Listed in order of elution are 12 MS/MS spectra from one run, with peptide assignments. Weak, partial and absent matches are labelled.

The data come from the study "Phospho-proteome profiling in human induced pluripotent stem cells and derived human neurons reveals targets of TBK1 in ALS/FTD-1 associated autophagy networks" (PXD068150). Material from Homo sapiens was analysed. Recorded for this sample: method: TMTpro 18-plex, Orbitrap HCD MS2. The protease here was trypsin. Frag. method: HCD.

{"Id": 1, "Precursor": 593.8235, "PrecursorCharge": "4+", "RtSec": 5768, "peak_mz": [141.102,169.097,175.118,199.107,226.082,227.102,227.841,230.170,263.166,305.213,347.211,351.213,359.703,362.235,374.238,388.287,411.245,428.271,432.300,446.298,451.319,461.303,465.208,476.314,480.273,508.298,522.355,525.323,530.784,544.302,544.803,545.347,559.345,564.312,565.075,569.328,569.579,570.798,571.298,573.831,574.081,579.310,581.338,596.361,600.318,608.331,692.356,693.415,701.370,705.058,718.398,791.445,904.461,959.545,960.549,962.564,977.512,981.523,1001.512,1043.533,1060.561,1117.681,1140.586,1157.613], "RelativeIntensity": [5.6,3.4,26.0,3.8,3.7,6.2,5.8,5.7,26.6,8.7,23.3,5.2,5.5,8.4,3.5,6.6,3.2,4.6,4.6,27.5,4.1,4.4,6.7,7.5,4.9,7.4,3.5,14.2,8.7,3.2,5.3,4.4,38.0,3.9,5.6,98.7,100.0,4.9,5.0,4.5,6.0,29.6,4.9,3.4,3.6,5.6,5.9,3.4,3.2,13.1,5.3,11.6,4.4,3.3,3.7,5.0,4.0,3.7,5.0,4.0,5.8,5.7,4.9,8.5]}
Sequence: (+304.21)-GPK(+304.21)PEPPGSGS(+79.97)PAPPRR 0.75; (+304.21)-GPK(+304.21)PEPPGS(+79.97)GSPAPPRR 0.20
These differ only in where the modification sits.
Measured neutral mass: 2371.265 Da
Identified fragments for the first candidate: {"175.118": "y1", "428.271": "y3", "525.323": "y4", "263.166": "y4++", "596.361": "y5", "693.415": "y6", "347.211": "y6++", "362.235": "b1", "446.298": "b3++", "1117.681": "b5", "559.345": "b5++", "411.245": "y3-NH3", "508.298": "y4-NH3", "1060.561": "y11-H3PO4", "530.784": "y11-H3PO4++", "1157.613": "y12-H3PO4", "579.310": "y12-H3PO4++", "692.356": "y14-H3PO4++", "791.445": "b11-H3PO4++", "569.328": "prec-H3PO4++++", "141.102": "int. PA-CO", "169.097": "int. PA", "199.107": "int. PE-CO", "227.102": "int. PE", "351.213": "int. PPR", "305.213": "cleaved tag", "569.579": "prec-H3PO4++++ 13C"}

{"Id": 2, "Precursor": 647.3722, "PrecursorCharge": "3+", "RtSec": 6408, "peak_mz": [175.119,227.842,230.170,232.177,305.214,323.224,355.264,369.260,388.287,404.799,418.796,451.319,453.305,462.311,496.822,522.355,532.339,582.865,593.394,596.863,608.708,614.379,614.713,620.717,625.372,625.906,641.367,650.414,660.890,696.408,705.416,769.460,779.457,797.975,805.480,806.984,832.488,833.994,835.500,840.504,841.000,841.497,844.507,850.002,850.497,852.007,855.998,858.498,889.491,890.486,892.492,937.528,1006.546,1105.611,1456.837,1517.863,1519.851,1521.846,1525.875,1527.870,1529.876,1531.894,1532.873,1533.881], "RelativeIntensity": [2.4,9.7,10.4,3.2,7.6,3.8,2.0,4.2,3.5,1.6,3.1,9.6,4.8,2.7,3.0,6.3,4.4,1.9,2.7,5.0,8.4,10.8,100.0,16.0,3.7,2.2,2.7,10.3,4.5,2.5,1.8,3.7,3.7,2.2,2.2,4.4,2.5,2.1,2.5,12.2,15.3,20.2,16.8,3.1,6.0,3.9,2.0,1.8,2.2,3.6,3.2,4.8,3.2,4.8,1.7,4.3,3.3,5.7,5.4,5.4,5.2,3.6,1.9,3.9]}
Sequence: (+304.21)-K(+304.21)VS(+79.97)SAEGAAK(+304.21) 0.85; (+304.21)-K(+304.21)VSS(+79.97)AEGAAK(+304.21) 0.10
These differ only in where the modification sits.
Modified residues: a TMTpro tag on the N-terminus, a TMTpro tag on K1, phosphorylation on S3 and a TMTpro tag on K10; Theoretical neutral mass: 1939.0961 Da; Share of listed intensity explained: 47%; Bonds covered: 9 of 9; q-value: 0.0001; Measured neutral mass: 1939.095 Da
Identified fragments for the first candidate: {"451.319": "y1", "522.355": "y2", "593.394": "y3", "650.414": "y4", "779.457": "y5", "850.497": "y6", "937.528": "y7", "369.260": "b1++", "418.796": "b2++", "832.488": "y6-H2O", "1006.546": "y8-H3PO4", "1105.611": "y9-H3PO4", "453.305": "b3-H3PO4++", "496.822": "b4-H3PO4++", "532.339": "b5-H3PO4++", "596.863": "b6-H3PO4++", "625.372": "b7-H3PO4++", "660.890": "b8-H3PO4++", "696.408": "b9-H3PO4++", "614.713": "prec-H3PO4+++", "641.367": "prec-H2O+++", "305.214": "cleaved tag"}

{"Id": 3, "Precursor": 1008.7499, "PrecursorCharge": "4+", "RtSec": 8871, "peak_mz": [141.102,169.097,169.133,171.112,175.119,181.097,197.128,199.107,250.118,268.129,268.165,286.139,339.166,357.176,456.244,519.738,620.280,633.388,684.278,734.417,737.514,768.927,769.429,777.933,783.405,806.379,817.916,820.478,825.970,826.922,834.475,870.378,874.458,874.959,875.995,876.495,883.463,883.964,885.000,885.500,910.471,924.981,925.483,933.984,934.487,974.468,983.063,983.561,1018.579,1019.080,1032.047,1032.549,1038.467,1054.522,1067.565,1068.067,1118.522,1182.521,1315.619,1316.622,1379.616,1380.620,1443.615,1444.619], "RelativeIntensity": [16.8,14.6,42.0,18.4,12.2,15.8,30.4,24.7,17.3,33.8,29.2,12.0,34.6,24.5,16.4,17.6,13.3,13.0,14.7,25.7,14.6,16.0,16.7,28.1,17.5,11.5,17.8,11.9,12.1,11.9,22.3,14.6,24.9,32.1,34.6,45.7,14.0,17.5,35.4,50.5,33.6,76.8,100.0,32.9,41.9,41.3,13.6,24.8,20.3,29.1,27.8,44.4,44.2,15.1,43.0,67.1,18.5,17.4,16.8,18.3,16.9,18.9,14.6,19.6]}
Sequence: (+304.21)-K(+304.21)LS(+79.97)TTGSSDSITPVAPTSAVSSSGSPASVM(+15.99)TNM(+15.99)R 0.35; (+304.21)-K(+304.21)LSTTGS(+79.97)SDSITPVAPTSAVSSSGSPASVM(+15.99)TNM(+15.99)R 0.20; (+304.21)-K(+304.21)LST(+79.97)TGSSDSITPVAPTSAVSSSGSPASVM(+15.99)TNM(+15.99)R 0.15; (+304.21)-K(+304.21)LSTT(+79.97)GSSDSITPVAPTSAVSSSGSPASVM(+15.99)TNM(+15.99)R 0.15
These differ only in where the modification sits.
Measured neutral mass: 4030.970 Da
Identified fragments for the first candidate: {"175.119": "y1", "684.278": "y5", "870.378": "y7", "1038.467": "y9", "519.738": "y9++", "1182.521": "y11", "1443.615": "y14", "737.514": "b1", "783.405": "b9++", "826.922": "b10++", "883.463": "b11++", "933.984": "b12++", "1032.047": "b14++", "1067.565": "b15++", "620.280": "y5-CH4SO", "806.379": "y7-CH4SO", "974.468": "y9-CH4SO", "1118.522": "y11-CH4SO", "1379.616": "y14-CH4SO", "633.388": "b7-H3PO4++", "734.417": "b9-H3PO4++", "777.933": "b10-H3PO4++", "817.916": "b10-H2O++", "834.475": "b11-H3PO4++", "874.458": "b11-H2O++", "885.000": "b12-H3PO4++", "924.981": "b12-H2O++", "983.063": "b14-H3PO4++", "1018.579": "b15-H3PO4++", "141.102": "int. AP-CO", "169.097": "int. AP", "169.133": "int. PV-CO", "171.112": "int. VA", "181.097": "int. TP-H2O", "197.128": "int. PV", "199.107": "int. TP", "268.129": "int. PTS-H2O", "268.165": "int. PVA", "286.139": "int. PTS", "357.176": "int. APTS", "456.244": "int. PTSAV", "874.959": "b11-H2O++ 13C", "883.964": "b11++ 13C", "885.500": "b12-H3PO4++ 13C", "925.483": "b12-H2O++ 13C", "934.487": "b12++ 13C", "983.561": "b14-H3PO4++ 13C", "1019.080": "b15-H3PO4++ 13C", "1032.549": "b14++ 13C", "1068.067": "b15++ 13C", "1380.620": "y14-CH4SO 13C", "1444.619": "y14 13C"}

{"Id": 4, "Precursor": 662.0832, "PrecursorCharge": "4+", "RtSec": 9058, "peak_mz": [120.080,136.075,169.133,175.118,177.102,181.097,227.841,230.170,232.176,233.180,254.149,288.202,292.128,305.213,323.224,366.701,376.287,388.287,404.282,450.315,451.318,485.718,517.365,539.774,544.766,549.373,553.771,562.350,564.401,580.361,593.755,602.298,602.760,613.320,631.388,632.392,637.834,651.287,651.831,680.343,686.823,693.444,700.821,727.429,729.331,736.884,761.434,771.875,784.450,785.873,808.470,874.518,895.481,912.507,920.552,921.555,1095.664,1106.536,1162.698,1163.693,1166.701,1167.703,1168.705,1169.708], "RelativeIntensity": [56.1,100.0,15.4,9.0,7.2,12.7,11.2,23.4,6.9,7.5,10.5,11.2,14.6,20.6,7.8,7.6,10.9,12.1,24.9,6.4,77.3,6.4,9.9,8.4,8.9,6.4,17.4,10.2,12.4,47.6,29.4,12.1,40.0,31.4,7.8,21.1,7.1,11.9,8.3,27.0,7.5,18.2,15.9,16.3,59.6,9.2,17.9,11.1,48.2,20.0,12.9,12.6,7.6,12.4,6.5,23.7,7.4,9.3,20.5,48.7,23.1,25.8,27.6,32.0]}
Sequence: (+304.21)-RSDS(+79.97)ASSEPVGIYQGFEK(+304.21) 0.65; (+304.21)-RS(+79.97)DSASSEPVGIYQGFEK(+304.21) 0.20; (+304.21)-RSDSAS(+79.97)SEPVGIYQGFEK(+304.21) 0.05; (+304.21)-RSDSASS(+79.97)EPVGIYQGFEK(+304.21) 0.05
These differ only in where the modification sits.
Measured neutral mass: 2644.304 Da
Identified fragments for the first candidate: {"451.318": "y1", "580.361": "y2", "727.429": "y3", "784.450": "y4", "912.507": "y5", "602.760": "b8++", "651.287": "b9++", "700.821": "b10++", "729.331": "b11++", "785.873": "b12++", "562.350": "y2-H2O", "895.481": "y5-NH3", "366.701": "b4-H3PO4++", "485.718": "b6-H2O++", "1106.536": "b8-H3PO4", "553.771": "b8-H3PO4++", "593.755": "b8-H2O++", "602.298": "b9-H3PO4++", "651.831": "b10-H3PO4++", "680.343": "b11-H3PO4++", "736.884": "b12-H3PO4++", "254.149": "int. PVG", "292.128": "int. YQ", "120.080": "imm. F", "136.075": "imm. Y", "305.213": "cleaved tag"}

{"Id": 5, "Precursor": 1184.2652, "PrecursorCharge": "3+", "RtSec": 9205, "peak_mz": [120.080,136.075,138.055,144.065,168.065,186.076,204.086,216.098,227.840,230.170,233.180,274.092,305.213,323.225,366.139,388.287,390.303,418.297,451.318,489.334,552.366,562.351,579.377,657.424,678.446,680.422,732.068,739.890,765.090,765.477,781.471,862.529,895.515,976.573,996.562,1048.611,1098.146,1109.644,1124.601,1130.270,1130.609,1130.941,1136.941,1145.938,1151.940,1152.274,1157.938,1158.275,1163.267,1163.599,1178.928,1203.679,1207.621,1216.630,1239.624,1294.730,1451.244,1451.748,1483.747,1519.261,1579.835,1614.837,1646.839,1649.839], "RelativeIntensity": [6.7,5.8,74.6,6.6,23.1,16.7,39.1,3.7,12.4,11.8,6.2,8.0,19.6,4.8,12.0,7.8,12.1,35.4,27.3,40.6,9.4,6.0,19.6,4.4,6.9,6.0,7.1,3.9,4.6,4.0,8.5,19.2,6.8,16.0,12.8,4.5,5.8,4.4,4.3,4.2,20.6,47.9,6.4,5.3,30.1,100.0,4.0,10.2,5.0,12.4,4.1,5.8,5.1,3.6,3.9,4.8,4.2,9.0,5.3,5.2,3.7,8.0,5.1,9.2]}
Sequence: (+304.21)-LAPAS(+79.97)NM(+15.99)TSQRPVSSTGINFDNPSVQK(+304.21) 0.45; (+304.21)-LAPASNM(+15.99)TSQRPVSS(+79.97)TGINFDNPSVQK(+304.21) 0.10; (+304.21)-LAPASNM(+15.99)TSQRPVS(+79.97)STGINFDNPSVQK(+304.21) 0.10; (+304.21)-LAPASNM(+15.99)TS(+79.97)QRPVSSTGINFDNPSVQK(+304.21) 0.10
These differ only in where the modification sits.
Measured neutral mass: 3549.774 Da
Identified fragments for the first candidate: {"451.318": "y1", "579.377": "y2", "678.446": "y3", "765.477": "y4", "862.529": "y5", "976.573": "y6", "418.297": "b1", "489.334": "b2", "657.424": "b4", "562.351": "y2-NH3", "1130.609": "y18-H2O++", "390.303": "a1", "120.080": "imm. F", "305.213": "cleaved tag"}

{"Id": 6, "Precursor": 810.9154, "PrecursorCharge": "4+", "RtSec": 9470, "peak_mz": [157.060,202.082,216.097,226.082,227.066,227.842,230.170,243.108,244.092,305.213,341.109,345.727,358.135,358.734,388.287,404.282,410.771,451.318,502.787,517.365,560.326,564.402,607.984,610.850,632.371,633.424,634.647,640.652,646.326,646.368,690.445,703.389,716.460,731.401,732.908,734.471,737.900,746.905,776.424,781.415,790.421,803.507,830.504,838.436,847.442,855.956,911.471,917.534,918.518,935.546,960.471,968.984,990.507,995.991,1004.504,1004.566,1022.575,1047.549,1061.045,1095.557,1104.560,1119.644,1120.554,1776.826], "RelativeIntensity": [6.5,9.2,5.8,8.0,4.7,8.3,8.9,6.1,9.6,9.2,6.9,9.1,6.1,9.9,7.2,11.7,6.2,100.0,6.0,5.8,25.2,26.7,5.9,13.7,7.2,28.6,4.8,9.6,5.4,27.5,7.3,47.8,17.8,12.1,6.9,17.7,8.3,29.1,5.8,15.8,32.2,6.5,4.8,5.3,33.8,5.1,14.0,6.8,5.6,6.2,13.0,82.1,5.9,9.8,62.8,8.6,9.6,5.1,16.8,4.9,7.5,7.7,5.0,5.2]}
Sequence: (+304.21)-VLFRPSDTANSSNQDALSSNTS(+79.97)LK(+304.21) 0.99
Modified residues: a TMTpro tag on the N-terminus, phosphorylation on S22 and a TMTpro tag on K24; Theoretical neutral mass: 3239.6320 Da; Share of listed intensity explained: 79%; Bonds covered: 18 of 23; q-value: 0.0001; Measured neutral mass: 3239.632 Da
Identified fragments: {"451.318": "y1", "564.402": "y2", "731.401": "y3", "1120.554": "y7", "404.282": "b1", "517.365": "b2", "410.771": "b4++", "1119.644": "b7", "560.326": "b7++", "610.850": "b8++", "646.368": "b9++", "703.389": "b10++", "746.905": "b11++", "790.421": "b12++", "847.442": "b13++", "911.471": "b14++", "968.984": "b15++", "1004.504": "b16++", "1061.045": "b17++", "1104.560": "b18++", "633.424": "y3-H3PO4", "734.471": "y4-H3PO4", "935.546": "y6-H3PO4", "1022.575": "y7-H3PO4", "803.507": "b4-NH3", "737.900": "b11-H2O++", "781.415": "b12-H2O++", "838.436": "b13-H2O++", "960.471": "b15-NH3++", "995.991": "b16-NH3++", "1095.557": "b18-H2O++", "202.082": "int. NS", "216.097": "int. NT", "243.108": "int. NQ", "244.092": "int. QD", "358.135": "int. NQD", "305.213": "cleaved tag"}

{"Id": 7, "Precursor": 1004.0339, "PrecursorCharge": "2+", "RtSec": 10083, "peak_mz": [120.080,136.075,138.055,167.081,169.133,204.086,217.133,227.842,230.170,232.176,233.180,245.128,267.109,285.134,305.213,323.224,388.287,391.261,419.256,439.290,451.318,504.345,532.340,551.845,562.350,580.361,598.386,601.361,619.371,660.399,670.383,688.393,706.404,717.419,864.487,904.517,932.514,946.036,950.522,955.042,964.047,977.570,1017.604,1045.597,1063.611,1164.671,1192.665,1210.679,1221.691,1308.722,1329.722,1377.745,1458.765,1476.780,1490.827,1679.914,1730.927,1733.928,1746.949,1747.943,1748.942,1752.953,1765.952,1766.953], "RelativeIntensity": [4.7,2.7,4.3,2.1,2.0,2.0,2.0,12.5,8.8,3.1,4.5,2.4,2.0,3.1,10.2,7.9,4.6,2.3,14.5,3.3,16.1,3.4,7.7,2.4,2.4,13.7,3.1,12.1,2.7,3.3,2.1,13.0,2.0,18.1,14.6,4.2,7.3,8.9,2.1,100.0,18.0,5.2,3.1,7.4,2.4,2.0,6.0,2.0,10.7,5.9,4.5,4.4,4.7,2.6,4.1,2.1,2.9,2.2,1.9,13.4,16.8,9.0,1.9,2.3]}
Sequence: (+304.21)-NLSS(+79.97)PFIFHEK(+304.21) 0.60; (+304.21)-NLS(+79.97)SPFIFHEK(+304.21) 0.40
These differ only in where the modification sits.
Measured neutral mass: 2006.053 Da
Identified fragments for the first candidate: {"451.318": "y1", "580.361": "y2", "717.419": "y3", "864.487": "y4", "977.570": "y5", "1221.691": "y7", "419.256": "b1", "532.340": "b2", "619.371": "b3", "562.350": "y2-H2O", "1377.745": "y9-H3PO4", "1490.827": "y10-H3PO4", "601.361": "b3-H2O", "688.393": "b4-H3PO4", "932.514": "b6-H3PO4", "1045.597": "b7-H3PO4", "1192.665": "b8-H3PO4", "1329.722": "b9-H3PO4", "1458.765": "b10-H3PO4", "391.261": "a1", "504.345": "a2", "955.042": "prec-H3PO4++", "217.133": "int. PF-CO", "245.128": "int. PF", "267.109": "int. HE", "285.134": "int. FH", "120.080": "imm. F", "305.213": "cleaved tag"}

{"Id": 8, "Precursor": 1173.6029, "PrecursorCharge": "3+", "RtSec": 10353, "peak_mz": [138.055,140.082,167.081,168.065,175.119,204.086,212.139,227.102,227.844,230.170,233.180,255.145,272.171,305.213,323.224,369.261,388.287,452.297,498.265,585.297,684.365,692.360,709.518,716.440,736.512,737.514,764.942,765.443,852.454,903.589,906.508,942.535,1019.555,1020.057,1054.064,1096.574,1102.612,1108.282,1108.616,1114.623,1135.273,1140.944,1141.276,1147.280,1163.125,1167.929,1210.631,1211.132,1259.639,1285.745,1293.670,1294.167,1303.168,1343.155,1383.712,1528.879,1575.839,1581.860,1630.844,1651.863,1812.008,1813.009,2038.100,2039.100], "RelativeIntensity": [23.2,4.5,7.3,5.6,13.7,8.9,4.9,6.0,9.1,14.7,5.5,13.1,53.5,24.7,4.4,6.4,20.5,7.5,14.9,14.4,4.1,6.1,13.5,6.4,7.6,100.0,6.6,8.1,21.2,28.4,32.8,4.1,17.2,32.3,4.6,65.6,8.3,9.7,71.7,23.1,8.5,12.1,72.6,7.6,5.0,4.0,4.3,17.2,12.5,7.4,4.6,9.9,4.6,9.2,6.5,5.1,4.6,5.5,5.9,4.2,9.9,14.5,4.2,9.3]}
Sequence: (+304.21)-K(+304.21)PS(+79.97)PSES(+79.97)PEPWK(+304.21)PFPAVSPEPR 0.95
Modified residues: a TMTpro tag on the N-terminus, a TMTpro tag on K1, phosphorylation on S3, phosphorylation on S7 and a TMTpro tag on K12; Theoretical neutral mass: 3517.7870 Da; Share of listed intensity explained: 59%; Bonds covered: 11 of 21; Measured neutral mass: 3517.787 Da
Identified fragments: {"175.119": "y1", "272.171": "y2", "498.265": "y4", "585.297": "y5", "684.365": "y6", "852.454": "y8", "1096.574": "y10", "1528.879": "y11", "764.942": "y11++", "1812.008": "y13", "906.508": "y13++", "2038.100": "y15", "1019.555": "y15++", "737.514": "b1", "369.261": "b1++", "255.145": "y2-NH3", "1054.064": "y16-H3PO4++", "1210.631": "y19-H3PO4++", "903.589": "b3-H3PO4", "452.297": "b3-H3PO4++", "1383.712": "b7-H3PO4", "692.360": "b7-H3PO4++", "1163.125": "b12-H3PO4++", "709.518": "a1", "1140.944": "prec-H3PO4+++", "1167.929": "prec-NH3+++", "227.102": "int. PE", "716.440": "int. PWK(+304.21)", "942.535": "int. PEPWK(+304.21)", "305.213": "cleaved tag", "765.443": "y11++ 13C", "1020.057": "y15++ 13C", "1813.009": "y13 13C", "2039.100": "y15 13C"}

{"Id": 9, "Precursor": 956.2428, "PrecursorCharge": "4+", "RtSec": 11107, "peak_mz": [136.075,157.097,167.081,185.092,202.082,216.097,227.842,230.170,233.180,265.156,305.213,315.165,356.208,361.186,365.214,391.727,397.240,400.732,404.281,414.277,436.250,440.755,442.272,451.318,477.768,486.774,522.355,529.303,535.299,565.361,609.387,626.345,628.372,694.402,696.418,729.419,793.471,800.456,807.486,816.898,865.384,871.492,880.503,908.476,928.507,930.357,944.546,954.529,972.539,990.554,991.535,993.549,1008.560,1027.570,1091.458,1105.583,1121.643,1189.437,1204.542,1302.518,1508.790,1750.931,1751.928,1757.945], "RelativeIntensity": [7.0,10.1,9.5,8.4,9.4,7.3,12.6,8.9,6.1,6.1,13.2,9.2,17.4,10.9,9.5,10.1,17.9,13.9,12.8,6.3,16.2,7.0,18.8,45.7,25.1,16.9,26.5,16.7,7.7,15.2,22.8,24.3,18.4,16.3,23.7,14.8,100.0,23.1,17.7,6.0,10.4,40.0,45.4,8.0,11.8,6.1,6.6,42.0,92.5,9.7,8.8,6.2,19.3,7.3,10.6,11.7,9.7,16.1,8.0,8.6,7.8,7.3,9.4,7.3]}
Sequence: (+304.21)-HSVTAATPPPS(+79.97)PTSGESGDLLSNLLQSPSSAK(+304.21) 0.60; (+304.21)-HSVTAATPPPSPTSGES(+79.97)GDLLSNLLQSPSSAK(+304.21) 0.10; (+304.21)-HSVTAATPPPSPTS(+79.97)GESGDLLSNLLQSPSSAK(+304.21) 0.10; (+304.21)-HSVTAATPPPSPTSGESGDLLS(+79.97)NLLQSPSSAK(+304.21) 0.10
These differ only in where the modification sits.
Measured neutral mass: 3820.942 Da
Identified fragments for the first candidate: {"451.318": "y1", "522.355": "y2", "609.387": "y3", "696.418": "y4", "793.471": "y5", "397.240": "y5++", "880.503": "y6", "440.755": "y6++", "1008.560": "y7", "1121.643": "y8", "442.272": "b1", "529.303": "b2", "265.156": "b2++", "628.372": "b3", "729.419": "b4", "365.214": "b4++", "800.456": "b5", "400.732": "b5++", "871.492": "b6", "436.250": "b6++", "972.539": "b7", "486.774": "b7++", "535.299": "b8++", "990.554": "y7-H2O", "991.535": "y7-NH3", "356.208": "b4-H2O++", "391.727": "b5-H2O++", "954.529": "b7-H2O", "477.768": "b7-H2O++", "414.277": "a1", "944.546": "a7", "157.097": "int. SP-CO", "167.081": "int. SP-H2O", "185.092": "int. SP", "202.082": "int. SN", "216.097": "int. QS", "315.165": "int. LSN", "305.213": "cleaved tag"}
Probably mixed in: (+304.21)-VLC(+57.02)ELADLQDK(+304.21) (2+), giving y3 694.402, y4 807.486, y6 993.549, b7 1105.583, y10 1508.790

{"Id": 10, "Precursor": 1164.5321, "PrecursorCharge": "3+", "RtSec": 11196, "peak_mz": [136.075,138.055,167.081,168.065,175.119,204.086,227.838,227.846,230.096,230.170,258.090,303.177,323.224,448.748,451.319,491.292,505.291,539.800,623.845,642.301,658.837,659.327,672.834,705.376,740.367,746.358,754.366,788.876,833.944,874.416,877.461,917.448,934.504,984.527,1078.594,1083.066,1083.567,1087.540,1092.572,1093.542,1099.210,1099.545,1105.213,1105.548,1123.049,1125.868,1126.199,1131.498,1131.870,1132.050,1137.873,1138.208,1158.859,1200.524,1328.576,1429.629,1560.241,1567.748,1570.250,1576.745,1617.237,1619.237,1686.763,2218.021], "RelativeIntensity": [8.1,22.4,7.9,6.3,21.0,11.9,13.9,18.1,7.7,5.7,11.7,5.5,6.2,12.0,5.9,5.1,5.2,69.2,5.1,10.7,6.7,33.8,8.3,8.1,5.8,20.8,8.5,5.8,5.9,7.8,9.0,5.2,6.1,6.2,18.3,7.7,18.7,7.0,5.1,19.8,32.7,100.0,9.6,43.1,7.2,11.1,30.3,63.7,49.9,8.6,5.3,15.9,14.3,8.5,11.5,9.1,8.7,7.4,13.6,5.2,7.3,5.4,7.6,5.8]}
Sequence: (+304.21)-GSFSGRLS(+79.97)PAYSLGSLTGAS(+79.97)PC(+57.02)QSPC(+57.02)VQR 0.99
Modified residues: a TMTpro tag on the N-terminus, phosphorylation on S8, phosphorylation on S20, carbamidomethylation on C22 and carbamidomethylation on C26; Theoretical neutral mass: 3490.5736 Da; Share of listed intensity explained: 50%; Bonds covered: 10 of 28; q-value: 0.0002; Measured neutral mass: 3490.574 Da
Identified fragments: {"175.119": "y1", "303.177": "y2", "659.327": "y5", "746.358": "y6", "874.416": "y7", "1131.498": "y9", "448.748": "b6++", "505.291": "b7++", "672.834": "b10++", "754.366": "b11++", "642.301": "y5-NH3", "1200.524": "y10-H3PO4", "1328.576": "y12-H3PO4", "1429.629": "y13-H3PO4", "1686.763": "y16-H3PO4", "2218.021": "y21-H3PO4", "1078.594": "b8-H3PO4", "539.800": "b8-H3PO4++", "623.845": "b10-H3PO4++", "705.376": "b11-H3PO4++", "1576.745": "b12-H2O", "788.876": "b12-H2O++", "833.944": "b14-H3PO4++", "877.461": "b15-H3PO4++", "917.448": "b15-H2O++", "984.527": "b17-H3PO4++", "1132.050": "b20-H3PO4++", "1131.870": "prec-H3PO4+++", "1158.859": "prec-NH3+++", "230.096": "int. PC(+57.02)-CO", "258.090": "int. PC(+57.02)", "136.075": "imm. Y"}

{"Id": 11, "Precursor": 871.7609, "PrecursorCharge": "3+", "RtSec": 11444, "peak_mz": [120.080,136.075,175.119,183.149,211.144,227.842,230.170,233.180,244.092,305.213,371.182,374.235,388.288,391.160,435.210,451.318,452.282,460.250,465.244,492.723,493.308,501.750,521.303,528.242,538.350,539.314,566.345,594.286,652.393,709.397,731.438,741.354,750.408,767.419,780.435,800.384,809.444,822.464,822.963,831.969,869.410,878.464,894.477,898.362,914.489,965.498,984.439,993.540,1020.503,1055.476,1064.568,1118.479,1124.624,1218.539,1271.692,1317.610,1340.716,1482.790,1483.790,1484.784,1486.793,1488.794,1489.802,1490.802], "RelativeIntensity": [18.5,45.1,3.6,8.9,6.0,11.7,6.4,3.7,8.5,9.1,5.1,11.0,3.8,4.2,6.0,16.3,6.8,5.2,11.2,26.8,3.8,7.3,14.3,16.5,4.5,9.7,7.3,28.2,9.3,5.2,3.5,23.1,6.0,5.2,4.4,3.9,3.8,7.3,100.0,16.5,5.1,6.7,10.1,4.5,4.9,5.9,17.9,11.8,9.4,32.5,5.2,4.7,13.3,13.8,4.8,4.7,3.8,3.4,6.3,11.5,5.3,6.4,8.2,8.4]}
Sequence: (+304.21)-FWAANVPPSEALQPSSS(+79.97)PSTR 0.60; (+304.21)-FWAANVPPSEALQPSS(+79.97)SPSTR 0.15; (+304.21)-FWAANVPPSEALQPS(+79.97)SSPSTR 0.15
These differ only in where the modification sits.
Measured neutral mass: 2612.261 Da
Identified fragments for the first candidate: {"175.119": "y1", "460.250": "y4", "898.362": "y8", "452.282": "b1", "709.397": "b3", "780.435": "b4", "894.477": "b5", "993.540": "b6", "800.384": "y8-H3PO4", "120.080": "imm. F", "305.213": "cleaved tag"}

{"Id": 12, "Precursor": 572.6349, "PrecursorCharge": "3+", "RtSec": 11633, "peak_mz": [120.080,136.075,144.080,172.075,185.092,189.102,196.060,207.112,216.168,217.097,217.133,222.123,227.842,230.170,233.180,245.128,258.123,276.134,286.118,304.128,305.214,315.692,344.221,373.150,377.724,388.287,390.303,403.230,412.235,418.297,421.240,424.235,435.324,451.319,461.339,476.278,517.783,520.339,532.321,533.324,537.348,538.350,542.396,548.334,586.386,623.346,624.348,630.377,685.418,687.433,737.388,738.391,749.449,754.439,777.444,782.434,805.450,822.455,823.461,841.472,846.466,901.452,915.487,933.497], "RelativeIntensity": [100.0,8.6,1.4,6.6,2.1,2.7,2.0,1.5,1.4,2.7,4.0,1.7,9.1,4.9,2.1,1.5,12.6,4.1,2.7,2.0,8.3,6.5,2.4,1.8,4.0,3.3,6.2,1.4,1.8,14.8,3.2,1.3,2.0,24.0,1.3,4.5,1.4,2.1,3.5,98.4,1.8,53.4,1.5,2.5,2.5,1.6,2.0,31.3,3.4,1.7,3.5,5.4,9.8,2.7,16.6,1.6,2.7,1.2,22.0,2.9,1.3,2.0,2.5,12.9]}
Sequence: (+304.21)-LDPFSS(+79.97)FSK(+304.21) 0.90; (+304.21)-LDPFS(+79.97)SFSK(+304.21) 0.10
These differ only in where the modification sits.
Modified residues: a TMTpro tag on the N-terminus, phosphorylation on S6 and a TMTpro tag on K9; Theoretical neutral mass: 1714.8828 Da; Share of listed intensity explained: 72%; Bonds covered: 7 of 8; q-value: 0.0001; Measured neutral mass: 1714.883 Da
Identified fragments for the first candidate: {"451.319": "y1", "538.350": "y2", "685.418": "y3", "418.297": "b1", "533.324": "b2", "630.377": "b3", "777.444": "b4", "520.339": "y2-H2O", "754.439": "y4-H3PO4", "377.724": "y4-H3PO4++", "841.472": "y5-H3PO4", "421.240": "y5-H3PO4++", "846.466": "b5-H2O", "933.497": "b6-H3PO4", "390.303": "a1", "749.449": "a4", "217.133": "int. PF-CO", "245.128": "int. PF", "120.080": "imm. F", "305.214": "cleaved tag"}